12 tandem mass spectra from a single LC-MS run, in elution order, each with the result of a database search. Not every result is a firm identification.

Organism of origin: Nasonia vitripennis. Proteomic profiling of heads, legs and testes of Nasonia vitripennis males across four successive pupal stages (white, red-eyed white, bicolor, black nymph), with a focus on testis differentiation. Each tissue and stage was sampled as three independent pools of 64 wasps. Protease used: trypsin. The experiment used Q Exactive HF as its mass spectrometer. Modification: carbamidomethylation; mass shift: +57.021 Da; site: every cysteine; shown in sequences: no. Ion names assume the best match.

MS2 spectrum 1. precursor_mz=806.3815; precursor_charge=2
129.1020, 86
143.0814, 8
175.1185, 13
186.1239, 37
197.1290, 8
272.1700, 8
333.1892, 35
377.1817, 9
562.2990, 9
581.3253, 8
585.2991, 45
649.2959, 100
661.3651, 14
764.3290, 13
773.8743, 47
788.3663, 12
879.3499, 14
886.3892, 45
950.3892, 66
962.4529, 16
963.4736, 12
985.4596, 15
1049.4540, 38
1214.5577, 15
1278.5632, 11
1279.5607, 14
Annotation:
175.12  y1
186.12  b2
333.19  b3
377.18  FTQ internal
562.30  b5
585.30  y5-CH4SO
649.30  y5
661.37  b6
764.33  y6
773.87  prec-CH4SO²⁺
879.35  y7
886.39  y8-CH4SO
950.39  y8
962.45  b9
985.46  y9-CH4SO
1049.45  y9
1214.56  y11-CH4SO
1278.56  y11
1279.56  y11 iso1
Best match: GKFTQVADDPETM(ox)R as its M+1 isotope (98%)
Bond coverage: 8 of 13; Source protein: LIM and SH3 domain protein Lasp (A0A7M7LJ95); Taxon: Nasonia vitripennis; Observed mass: 1610.748 Da (M+1 peak); Residues whose order the peaks leave open: G1-K2, T4-Q5, P10-M13

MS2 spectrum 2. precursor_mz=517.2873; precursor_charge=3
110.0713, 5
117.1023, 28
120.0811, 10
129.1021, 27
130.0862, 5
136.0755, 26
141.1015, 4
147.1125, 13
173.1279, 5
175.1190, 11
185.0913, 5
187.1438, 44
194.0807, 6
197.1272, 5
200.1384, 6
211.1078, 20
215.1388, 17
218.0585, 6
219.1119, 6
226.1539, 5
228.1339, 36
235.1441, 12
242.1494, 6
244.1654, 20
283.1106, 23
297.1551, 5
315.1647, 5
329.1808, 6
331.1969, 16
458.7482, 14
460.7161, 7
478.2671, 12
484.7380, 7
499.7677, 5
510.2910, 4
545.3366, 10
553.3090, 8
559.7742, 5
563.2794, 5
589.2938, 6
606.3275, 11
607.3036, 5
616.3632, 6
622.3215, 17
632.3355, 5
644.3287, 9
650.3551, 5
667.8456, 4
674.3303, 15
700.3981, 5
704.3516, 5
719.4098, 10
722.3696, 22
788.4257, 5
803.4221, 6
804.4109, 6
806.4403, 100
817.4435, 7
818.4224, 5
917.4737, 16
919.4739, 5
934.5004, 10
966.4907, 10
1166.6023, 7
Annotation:
129.10  y1-H2O
130.09  y1-NH3
136.08  immonium Y
147.11  y1
187.14  a2
197.13  b2-H2O
215.14  b2
632.34  y11²⁺
667.85  y12²⁺
803.42  b8
917.47  b9
966.49  y8
1166.60  y10
Best match: TIAPSIYGNEDIKK as its M+1 isotope (85%); or something else (15%)
Bond coverage: 7 of 13; Source protein: DNA replication licensing factor MCM4 (A0A7M7G9M3); Taxon: Nasonia vitripennis; Observed mass: 1548.840 Da (M+1 peak); Residues whose order the peaks leave open: T1-I2, S5-I6, Y7-G8, E10-K13

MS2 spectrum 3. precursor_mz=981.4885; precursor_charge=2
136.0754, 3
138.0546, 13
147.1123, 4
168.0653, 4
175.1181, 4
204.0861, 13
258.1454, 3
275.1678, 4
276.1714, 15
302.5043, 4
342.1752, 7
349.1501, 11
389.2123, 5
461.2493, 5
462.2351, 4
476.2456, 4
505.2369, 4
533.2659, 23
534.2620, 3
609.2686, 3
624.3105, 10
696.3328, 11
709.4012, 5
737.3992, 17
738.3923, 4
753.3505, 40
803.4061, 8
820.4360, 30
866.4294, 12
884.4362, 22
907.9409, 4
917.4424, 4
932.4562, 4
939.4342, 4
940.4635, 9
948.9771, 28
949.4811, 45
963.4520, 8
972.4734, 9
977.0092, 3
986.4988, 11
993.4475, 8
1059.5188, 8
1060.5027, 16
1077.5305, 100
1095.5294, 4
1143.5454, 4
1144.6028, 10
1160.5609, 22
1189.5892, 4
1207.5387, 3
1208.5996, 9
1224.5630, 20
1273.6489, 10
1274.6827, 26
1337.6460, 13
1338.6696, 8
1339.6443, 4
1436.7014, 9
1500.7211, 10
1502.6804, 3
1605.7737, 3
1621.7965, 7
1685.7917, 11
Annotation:
136.08  immonium Y
147.11  y1
258.15  y2-NH3
275.17  y2
276.17  b2
349.15  GQY internal
389.21  y3
461.25  b4
462.24  GQYL internal
476.25  y4
533.27  y5
624.31  b5
696.33  y6
709.40  a6
737.40  b6
753.35  y7
820.44  b7-CH4SO
866.43  y8
884.44  b7
907.94  b16²⁺
948.98  prec-CH4SO²⁺
949.48  prec-CH4SO²⁺ iso1
963.45  y9-NH3
972.47  prec-NH3²⁺
1059.52  y10-H2O
1060.50  y10-NH3
1077.53  y10
1095.53  b9
1160.56  y11-CH4SO
1207.54  y11-NH3
1208.60  b10
1224.56  y11
1273.65  y12-CH4SO
1337.65  y12
1500.72  y13
1621.80  y15-CH4SO
1685.79  y15
Best match: FKGQYLM(ox)PNIGYGSNQK as its M+1 isotope (99%)
Bond coverage: 13 of 16; Source protein: 60S ribosomal protein L32 (100115795, K7J204); Taxon: Nasonia vitripennis; Observed mass: 1960.962 Da (M+1 peak); Residues whose order the peaks leave open: F1-K2, G3-Q4, P8-N9

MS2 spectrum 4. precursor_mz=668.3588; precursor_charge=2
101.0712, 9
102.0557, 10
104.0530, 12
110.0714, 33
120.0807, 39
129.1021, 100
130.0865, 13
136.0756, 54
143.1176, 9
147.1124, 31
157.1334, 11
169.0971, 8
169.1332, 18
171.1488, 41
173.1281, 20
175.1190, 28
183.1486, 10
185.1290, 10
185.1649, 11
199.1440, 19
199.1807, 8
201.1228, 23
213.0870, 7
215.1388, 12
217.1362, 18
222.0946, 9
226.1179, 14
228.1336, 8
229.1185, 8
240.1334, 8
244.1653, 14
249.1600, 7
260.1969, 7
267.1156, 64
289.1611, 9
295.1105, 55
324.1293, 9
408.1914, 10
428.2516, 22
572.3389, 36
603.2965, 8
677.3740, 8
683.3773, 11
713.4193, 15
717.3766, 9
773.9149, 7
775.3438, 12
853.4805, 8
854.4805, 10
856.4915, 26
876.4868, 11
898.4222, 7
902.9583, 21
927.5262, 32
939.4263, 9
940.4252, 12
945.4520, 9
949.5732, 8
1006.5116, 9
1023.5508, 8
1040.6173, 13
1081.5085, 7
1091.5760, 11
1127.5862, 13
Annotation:
101.07  immonium Q
104.05  immonium M
129.10  y1-H2O
130.09  y1-NH3
136.08  immonium Y
147.11  y1
228.13  AGV internal
267.12  a2
295.11  b2
408.19  b3
572.34  y5
683.38  y6-NH3
856.49  y8
927.53  y9
1040.62  y10
Best match: MYIAGVQPQLSK as its M+1 isotope (80%); or something else (20%)
Observed mass: 1334.703 Da (M+1 peak)

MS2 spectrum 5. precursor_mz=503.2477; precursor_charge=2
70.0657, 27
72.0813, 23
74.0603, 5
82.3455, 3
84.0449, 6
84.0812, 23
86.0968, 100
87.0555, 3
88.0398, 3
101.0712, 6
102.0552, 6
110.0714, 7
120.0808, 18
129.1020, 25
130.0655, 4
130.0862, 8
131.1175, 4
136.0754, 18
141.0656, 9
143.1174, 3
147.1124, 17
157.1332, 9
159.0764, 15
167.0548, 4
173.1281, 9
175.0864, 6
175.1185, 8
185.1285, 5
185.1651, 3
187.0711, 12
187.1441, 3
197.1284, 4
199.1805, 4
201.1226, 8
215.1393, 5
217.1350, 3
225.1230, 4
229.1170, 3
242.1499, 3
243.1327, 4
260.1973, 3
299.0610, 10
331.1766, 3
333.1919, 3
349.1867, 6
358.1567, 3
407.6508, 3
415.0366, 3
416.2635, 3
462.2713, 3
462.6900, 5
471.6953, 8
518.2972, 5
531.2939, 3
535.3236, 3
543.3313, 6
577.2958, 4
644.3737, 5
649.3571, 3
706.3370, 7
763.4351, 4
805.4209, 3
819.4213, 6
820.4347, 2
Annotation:
84.04  immonium E-H2O
84.08  immonium K-NH3
86.10  immonium L/I
88.04  immonium D
102.06  immonium E
129.10  y1-H2O
130.09  y1-NH3
147.11  y1
159.08  a2
187.07  b2
331.18  y2-H2O
349.19  y2
462.27  y3
577.30  y4
706.34  y5
819.42  y6
Best match: GELEDIW(ox)K (75%); or something else (25%)
Observed mass: 1004.481 Da

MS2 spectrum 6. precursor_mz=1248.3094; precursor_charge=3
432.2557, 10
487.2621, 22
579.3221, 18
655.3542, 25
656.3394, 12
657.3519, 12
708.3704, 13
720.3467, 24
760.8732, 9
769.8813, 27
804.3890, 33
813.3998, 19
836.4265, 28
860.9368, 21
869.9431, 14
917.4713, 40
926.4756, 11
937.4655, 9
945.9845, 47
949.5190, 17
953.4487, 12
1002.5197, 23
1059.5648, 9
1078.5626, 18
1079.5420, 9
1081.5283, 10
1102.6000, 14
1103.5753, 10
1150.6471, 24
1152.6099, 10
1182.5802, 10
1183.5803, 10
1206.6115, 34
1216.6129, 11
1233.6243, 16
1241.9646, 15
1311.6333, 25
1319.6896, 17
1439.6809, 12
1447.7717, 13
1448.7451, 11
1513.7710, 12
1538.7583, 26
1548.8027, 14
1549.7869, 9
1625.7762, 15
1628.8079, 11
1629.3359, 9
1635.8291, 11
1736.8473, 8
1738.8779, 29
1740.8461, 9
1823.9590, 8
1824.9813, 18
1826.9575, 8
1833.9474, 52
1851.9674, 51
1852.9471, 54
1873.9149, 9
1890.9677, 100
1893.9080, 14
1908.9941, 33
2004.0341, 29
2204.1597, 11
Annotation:
432.26  y3
487.26  b5
579.32  y4
655.35  b7
708.37  y5
720.35  b14²⁺
760.87  b15-H2O²⁺
769.88  b15²⁺
804.39  b16-H2O²⁺
813.40  b16²⁺
836.43  y6
860.94  b17-H2O²⁺
869.94  b17²⁺
917.47  y15²⁺
926.48  b18²⁺
937.47  y16-NH3²⁺
945.98  y16²⁺
949.52  y7
1002.52  y17²⁺
1078.56  y8
1081.53  b11
1102.60  y19²⁺
1182.58  b12
1183.58  b12 iso1
1206.61  y9
1241.96  prec-H2O³⁺
1311.63  b13
1319.69  y10
1439.68  b14
1447.77  y11
1538.76  b15
1548.80  y12
1625.78  b16
1635.83  y13
1736.85  y14
1738.88  b17
1823.96  a18
1833.95  y15
1851.97  b18
1873.91  y16-NH3
1890.97  y16
1908.99  b19
2004.03  y17
2204.16  y19
Best match: TAASRPAPSNQTEQVSLLGPTSTQIQEIQEFREK as its M+1 isotope (99%)
Bond coverage: 23 of 33; Observed mass: 3741.906 Da (M+1 peak); Residues whose order the peaks leave open: T1-R5, P6-A7, P8-Q11, R32-K34

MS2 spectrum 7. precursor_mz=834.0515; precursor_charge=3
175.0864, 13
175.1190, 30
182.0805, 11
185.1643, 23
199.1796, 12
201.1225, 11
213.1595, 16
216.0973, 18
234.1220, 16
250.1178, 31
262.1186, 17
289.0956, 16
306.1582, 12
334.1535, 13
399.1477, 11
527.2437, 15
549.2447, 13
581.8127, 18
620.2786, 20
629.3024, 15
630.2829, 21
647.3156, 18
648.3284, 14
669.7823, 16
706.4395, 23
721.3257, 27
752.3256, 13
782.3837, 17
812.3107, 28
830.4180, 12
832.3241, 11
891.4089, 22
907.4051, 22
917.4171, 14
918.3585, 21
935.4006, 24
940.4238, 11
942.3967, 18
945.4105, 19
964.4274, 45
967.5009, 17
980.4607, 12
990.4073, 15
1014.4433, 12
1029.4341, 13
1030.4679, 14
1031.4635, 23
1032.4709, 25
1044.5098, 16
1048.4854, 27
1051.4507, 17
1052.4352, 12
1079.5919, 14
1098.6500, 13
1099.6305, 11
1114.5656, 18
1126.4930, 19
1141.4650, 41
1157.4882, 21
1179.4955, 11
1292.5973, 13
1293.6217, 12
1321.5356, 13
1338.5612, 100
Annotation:
182.08  y1
234.12  a2
262.12  b2
399.15  PDGE internal
527.24  PDGEK internal
629.30  b6-H2O
630.28  b6-NH3
647.32  b6
669.78  y12²⁺
907.41  a8
935.40  b8
940.42  y8
1030.47  b9-H2O
1031.46  b9-NH3
1032.47  b9-NH3 iso1
1048.49  b9
1051.45  y9-H2O
1052.44  y9-NH3
1126.49  y10
1321.54  y12-NH3
1338.56  y12
Best match: NFANTVCQLIPDGEKPSACSQY as its M+1 isotope (90%)
Bond coverage: 8 of 21; Source protein: Gamma-interferon inducible lysosomal thiol reductase (100117923, A0A7M7LLQ4); Taxon: Nasonia vitripennis; Observed mass: 2499.133 Da (M+1 peak); Residues whose order the peaks leave open: N1-F2, A3-V6, C7-Q8, P11-D12, G13-E14, K15-Q21

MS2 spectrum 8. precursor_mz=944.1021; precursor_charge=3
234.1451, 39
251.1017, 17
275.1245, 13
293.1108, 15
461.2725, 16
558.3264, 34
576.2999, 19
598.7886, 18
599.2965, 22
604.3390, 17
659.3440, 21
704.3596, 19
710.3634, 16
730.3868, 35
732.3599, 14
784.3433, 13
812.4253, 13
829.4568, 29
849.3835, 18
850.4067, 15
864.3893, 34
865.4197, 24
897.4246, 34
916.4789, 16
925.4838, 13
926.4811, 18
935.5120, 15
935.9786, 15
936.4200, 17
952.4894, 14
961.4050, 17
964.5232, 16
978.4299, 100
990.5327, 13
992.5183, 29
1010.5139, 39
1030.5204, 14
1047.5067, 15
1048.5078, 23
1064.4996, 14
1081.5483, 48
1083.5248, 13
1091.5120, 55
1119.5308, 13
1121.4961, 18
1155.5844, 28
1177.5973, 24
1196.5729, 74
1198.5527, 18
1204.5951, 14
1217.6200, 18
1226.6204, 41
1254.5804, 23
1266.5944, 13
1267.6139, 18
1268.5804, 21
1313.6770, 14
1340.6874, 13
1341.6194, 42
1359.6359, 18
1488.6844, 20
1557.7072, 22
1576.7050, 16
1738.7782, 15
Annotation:
234.15  y2
251.10  SY internal
461.27  y4
576.30  y5
598.79  b9²⁺
704.36  y6
784.34  b5
864.39  y7
897.42  b6
961.41  y8-NH3
978.43  y8
1010.51  b7
1081.55  b8
1091.51  y9
1196.57  b9
1254.58  y10
1341.62  y11
1359.64  b10
1488.68  b11
1557.71  b12-H2O
1738.78  b13
Best match: WDRYYLLADYESYINCQDQVSK as its M+1 isotope (99%)
Bond coverage: 15 of 21; Source protein: Alpha-1,4 glucan phosphorylase (100117812, A0A7M7H8P1); Taxon: Nasonia vitripennis; Observed mass: 2829.284 Da (M+1 peak); Residues whose order the peaks leave open: W1-Y5, Q19-V20, S21-K22

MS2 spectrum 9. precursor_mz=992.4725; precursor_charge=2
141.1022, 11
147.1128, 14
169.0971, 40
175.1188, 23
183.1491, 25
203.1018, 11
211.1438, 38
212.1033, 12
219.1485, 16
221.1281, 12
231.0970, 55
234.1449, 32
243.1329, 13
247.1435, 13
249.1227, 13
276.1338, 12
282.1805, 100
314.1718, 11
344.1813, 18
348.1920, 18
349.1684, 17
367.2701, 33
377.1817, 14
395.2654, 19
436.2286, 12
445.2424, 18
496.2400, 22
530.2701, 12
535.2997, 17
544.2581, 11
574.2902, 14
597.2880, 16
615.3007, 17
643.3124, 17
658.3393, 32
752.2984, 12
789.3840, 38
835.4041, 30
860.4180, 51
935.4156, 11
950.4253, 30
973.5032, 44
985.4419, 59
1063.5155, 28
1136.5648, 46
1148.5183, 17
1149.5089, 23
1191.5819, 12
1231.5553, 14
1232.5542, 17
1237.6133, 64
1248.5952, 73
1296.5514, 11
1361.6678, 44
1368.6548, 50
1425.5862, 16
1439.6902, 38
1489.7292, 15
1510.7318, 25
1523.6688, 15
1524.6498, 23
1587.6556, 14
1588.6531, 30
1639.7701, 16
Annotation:
175.12  y1
203.10  a2
231.10  b2
314.17  IEA internal
344.18  b3
348.19  YLA internal
544.26  b5
597.29  b6-H2O
615.30  b6
658.34  y6
789.38  y7
860.42  y8
973.50  y9
1136.56  y10
1237.61  y11
1368.65  y12
1439.69  y13
1510.73  y14
1639.77  y15
Best match: TEIEAAMTYLAMGAHFAR as its M+1 isotope (99%)
Bond coverage: 12 of 17; Source protein: Ferritin (100116376, A0A7M6UVZ8); Taxon: Nasonia vitripennis; Observed mass: 1982.930 Da (M+1 peak); Residues whose order the peaks leave open: T1-E2, G13-A17

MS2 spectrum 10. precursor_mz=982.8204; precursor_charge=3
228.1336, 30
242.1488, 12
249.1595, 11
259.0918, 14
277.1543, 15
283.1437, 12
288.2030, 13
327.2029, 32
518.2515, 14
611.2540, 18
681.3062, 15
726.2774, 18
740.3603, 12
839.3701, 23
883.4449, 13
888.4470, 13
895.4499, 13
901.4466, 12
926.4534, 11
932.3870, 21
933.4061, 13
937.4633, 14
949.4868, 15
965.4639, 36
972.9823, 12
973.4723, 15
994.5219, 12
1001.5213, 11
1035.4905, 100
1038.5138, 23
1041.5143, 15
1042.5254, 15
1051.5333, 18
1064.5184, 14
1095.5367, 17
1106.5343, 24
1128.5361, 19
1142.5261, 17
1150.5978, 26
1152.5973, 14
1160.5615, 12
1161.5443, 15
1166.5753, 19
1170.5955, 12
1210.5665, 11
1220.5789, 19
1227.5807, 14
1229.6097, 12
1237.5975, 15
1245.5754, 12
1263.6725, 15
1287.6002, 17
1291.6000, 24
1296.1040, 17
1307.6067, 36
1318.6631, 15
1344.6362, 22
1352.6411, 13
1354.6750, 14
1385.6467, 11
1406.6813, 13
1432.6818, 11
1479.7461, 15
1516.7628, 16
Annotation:
228.13  b2
242.15  AVA internal
327.20  b3
518.25  y8²⁺
611.25  y4
726.28  y5
839.37  y6
883.44  b8
1035.49  y8
1106.53  y9
1220.58  y10
1263.67  b12-H2O
1307.61  y11
1406.68  y12
Best match: NLVINEEAVAVEEEVSNAPVIDECFR as its M+1 isotope (90%)
Bond coverage: 11 of 25; Source protein: SUI1 domain-containing protein (100119522, A0A7M7LUL9); Taxon: Nasonia vitripennis; Observed mass: 2945.439 Da (M+1 peak); Residues whose order the peaks leave open: N1-L2, I4-A8, V9-E14, P19-V20, E23-R26

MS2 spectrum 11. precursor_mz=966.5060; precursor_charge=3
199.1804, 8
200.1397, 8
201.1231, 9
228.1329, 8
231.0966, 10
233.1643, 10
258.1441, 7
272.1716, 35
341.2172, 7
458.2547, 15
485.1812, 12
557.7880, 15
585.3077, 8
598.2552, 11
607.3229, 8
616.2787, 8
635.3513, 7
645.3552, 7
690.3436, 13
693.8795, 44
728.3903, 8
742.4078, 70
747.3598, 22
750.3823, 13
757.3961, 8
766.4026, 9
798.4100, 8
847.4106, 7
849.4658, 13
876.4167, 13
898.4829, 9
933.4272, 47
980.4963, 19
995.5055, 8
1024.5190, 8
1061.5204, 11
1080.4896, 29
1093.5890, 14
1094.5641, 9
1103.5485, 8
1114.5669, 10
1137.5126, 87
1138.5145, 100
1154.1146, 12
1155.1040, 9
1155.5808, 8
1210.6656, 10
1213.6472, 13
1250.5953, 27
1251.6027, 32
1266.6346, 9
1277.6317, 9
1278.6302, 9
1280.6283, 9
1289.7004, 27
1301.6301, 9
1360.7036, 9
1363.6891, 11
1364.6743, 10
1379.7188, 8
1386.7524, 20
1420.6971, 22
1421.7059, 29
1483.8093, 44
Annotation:
199.18  a2
341.22  b3
616.28  PSCGTI internal
645.36  y11²⁺
693.88  y12²⁺
742.41  y13²⁺
750.38  y6
798.41  b6
849.47  y7
980.50  y8
1093.59  y9
1114.57  y20-H2O²⁺
1278.63  y22²⁺
1289.70  y11
1386.75  y12
1483.81  y13
Best match: ILNFYFPSCGTIPPPVIMVQNVSFR as its M+1 isotope (90%)
Bond coverage: 9 of 24; Source protein: ATP-binding cassette sub-family F member 2 (100122186, A0A7M7IVS1); Taxon: Nasonia vitripennis; Observed mass: 2896.496 Da (M+1 peak); Residues whose order the peaks leave open: I1-N3, F4-F6, P7-I12, P15-V16, Q20-R25

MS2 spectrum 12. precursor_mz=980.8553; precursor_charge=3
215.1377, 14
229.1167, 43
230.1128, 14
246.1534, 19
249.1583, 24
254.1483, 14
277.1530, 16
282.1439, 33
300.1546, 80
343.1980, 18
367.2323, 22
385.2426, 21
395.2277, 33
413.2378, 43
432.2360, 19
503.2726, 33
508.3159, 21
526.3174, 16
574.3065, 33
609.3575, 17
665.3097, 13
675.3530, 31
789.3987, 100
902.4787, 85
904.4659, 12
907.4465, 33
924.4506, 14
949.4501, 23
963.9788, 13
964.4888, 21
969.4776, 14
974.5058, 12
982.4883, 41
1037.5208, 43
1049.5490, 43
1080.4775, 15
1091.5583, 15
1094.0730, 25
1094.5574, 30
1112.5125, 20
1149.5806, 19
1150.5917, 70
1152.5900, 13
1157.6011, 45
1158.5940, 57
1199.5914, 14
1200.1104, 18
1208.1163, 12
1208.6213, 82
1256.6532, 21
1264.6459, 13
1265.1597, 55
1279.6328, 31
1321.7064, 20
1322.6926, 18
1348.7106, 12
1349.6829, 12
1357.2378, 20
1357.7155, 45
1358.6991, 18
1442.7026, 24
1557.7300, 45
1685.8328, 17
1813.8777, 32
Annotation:
229.12  b2
246.15  y2
282.14  b3-H2O
300.15  b3
385.24  a4
395.23  b4-H2O
413.24  b4
432.24  y3
503.27  y4
508.32  b5-H2O
526.32  b5
574.31  y5
675.35  y6
789.40  y7
902.48  y8
907.45  y16²⁺
963.98  y17²⁺
964.49  y17²⁺ iso1
1037.52  y18²⁺
1049.55  y9
1094.07  y19²⁺
1149.58  y20-H2O²⁺
1150.59  y10
1158.59  y20²⁺
1199.59  y21-NH3²⁺
1208.12  y21²⁺
1264.65  y22²⁺
1279.63  y11
1442.70  y12
1557.73  y13
1685.83  y14
1813.88  y16
Best match: EVALLVQ(deam)IFLGAKDYETFLNTAAWAR (90%)
Error: +0.3 ppm; Bond coverage: 22 of 25; Source protein: Uncharacterized protein (A0A7M7G0T6); Taxon: Nasonia vitripennis; Observed mass: 2939.544 Da; Residues whose order the peaks leave open: E1-V2, G11-A12, A25-R26